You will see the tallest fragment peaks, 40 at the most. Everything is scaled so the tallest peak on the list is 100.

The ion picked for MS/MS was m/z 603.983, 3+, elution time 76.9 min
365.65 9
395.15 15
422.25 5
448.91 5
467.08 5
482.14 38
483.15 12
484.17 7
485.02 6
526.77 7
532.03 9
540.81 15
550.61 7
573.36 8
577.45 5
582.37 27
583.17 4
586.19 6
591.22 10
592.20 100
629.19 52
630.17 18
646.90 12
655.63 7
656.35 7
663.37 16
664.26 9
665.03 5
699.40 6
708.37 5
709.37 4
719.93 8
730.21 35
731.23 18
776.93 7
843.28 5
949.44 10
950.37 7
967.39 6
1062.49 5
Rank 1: unassigned
Measured neutral mass: 1808.927 Da

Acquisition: Digest: trypsin. Fragmented by CID. MS2 resolution: low (0.5 m/z tolerance).